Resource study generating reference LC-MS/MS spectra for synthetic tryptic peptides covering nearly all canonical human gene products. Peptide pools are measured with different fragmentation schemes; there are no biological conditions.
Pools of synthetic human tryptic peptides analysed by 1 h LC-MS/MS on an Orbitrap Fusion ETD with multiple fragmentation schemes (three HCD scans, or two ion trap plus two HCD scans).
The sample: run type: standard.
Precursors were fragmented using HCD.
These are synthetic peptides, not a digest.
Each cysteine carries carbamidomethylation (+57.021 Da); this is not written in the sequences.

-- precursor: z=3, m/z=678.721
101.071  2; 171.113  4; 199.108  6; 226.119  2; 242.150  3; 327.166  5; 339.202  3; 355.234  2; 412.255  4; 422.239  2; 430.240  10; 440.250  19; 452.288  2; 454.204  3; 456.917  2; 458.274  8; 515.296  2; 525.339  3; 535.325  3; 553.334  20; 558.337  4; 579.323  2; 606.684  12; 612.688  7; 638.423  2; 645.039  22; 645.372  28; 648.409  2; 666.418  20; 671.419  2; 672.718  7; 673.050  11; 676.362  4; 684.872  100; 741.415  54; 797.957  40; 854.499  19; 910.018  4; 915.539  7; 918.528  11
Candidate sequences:
- TPQLIIPNQNPFLKPTGR - 99%
PTMs: none; Elemental formula: C93H152N26O25; Share of listed intensity explained: 97%; Neutral mass: 2033.141 Da; Residues the ladder does not order: P7-N8, P11-F12, P15-R18
Annotated peaks:
430.240 y4
558.337 y5
671.419 y6
915.539 y8
458.274 y8^2+
515.296 y9^2+
579.323 y10^2+
684.872 y12^2+
741.415 y13^2+
797.957 y14^2+
854.499 y15^2+
918.528 y16^2+
612.688 y16^3+
645.039 y17^3+
199.108 b2
327.166 b3
440.250 b4
553.334 b5
666.418 b6
676.362 y12-17^2+
910.018 y16-17^2+
422.239 b4-18
535.325 b5-18
648.409 b6-18
171.113 a2
412.255 a4
525.339 a5
638.423 a6
672.718 precursor-18^3+
673.050 precursor-17^3+
226.119 int. PQ
242.150 int. QL
339.202 int. PQL
355.234 int. QLI
452.288 int. PQLI
454.204 int. PNQN
101.071 Q immonium
645.372 y17^3+ M+1